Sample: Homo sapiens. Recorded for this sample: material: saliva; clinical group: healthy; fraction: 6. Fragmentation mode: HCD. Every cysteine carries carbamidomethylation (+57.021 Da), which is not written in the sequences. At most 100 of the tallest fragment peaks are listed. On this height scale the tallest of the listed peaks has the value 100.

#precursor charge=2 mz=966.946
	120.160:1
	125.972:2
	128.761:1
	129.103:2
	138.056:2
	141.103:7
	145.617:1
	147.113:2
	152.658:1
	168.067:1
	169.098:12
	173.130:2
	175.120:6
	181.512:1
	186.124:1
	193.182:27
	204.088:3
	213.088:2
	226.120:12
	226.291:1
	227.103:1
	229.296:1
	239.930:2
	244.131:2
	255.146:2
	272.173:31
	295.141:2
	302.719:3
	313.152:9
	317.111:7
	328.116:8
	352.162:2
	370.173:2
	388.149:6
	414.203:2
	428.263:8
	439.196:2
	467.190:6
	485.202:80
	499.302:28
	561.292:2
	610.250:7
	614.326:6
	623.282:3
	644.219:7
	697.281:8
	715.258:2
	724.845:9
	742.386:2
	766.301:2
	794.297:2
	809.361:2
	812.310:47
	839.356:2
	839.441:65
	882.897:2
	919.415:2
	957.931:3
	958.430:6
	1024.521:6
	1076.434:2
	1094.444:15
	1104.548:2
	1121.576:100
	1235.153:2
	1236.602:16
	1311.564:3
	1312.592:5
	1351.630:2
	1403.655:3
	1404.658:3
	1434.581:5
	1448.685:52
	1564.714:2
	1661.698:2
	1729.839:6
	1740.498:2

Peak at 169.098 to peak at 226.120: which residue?
Measured gap 57.022 versus residue mass 57.021: a match to glycine (G).

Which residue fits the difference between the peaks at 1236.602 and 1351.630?
Between the peaks lies a gap of 115.028, matching aspartate (D), for which the residue mass is 115.027.

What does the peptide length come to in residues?
20 amino acid residues.

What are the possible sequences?
PAGSGDPDDPGQPQDAGVPR (secure, 99%)

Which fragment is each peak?
* 141.103 = a2
* 169.098 = b2
* 175.120 = y1
* 213.088 = int DP
* 226.120 = b3
* 255.146 = y2-NH3
* 272.173 = y2
* 295.141 = b4-H2O
* 313.152 = b4
* 317.111 = int GSGD
* 328.116 = int DPD
* 352.162 = b5-H2O
* 370.173 = b5
* 428.263 = y4
* 467.190 = b6-H2O
* 485.202 = b6
* 499.302 = y5
* 561.292 = y11^2
* 610.250 = int PDDPGQ
* 614.326 = y6
* 623.282 = int PGQPQD
* 697.281 = b8
* 724.845 = y14^2
* 742.386 = y7
* 794.297 = b9-H2O
* 812.310 = b9
* 839.441 = y8
* 882.897 = y18^2
* 957.931 = prec-H2O^2
* 958.430 = prec-NH3^2
* 1024.521 = y10
* 1076.434 = b12-H2O
* 1094.444 = b12
* 1104.548 = y11-NH3
* 1121.576 = y11
* 1236.602 = y12
* 1351.630 = y13
* 1434.581 = b15
* 1448.685 = y14
* 1661.698 = b18

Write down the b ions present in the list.
b2, b3, b4, b5, b6, b8, b9, b12, b15 and b18.

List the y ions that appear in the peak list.
y1, y2, y4, y5, y6, y7, y8, y10, y11, y12, y13, y14 and y18.

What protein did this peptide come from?
Retinoic acid receptor responder protein 1 (RARRES1, P49788), residues 37 to 56.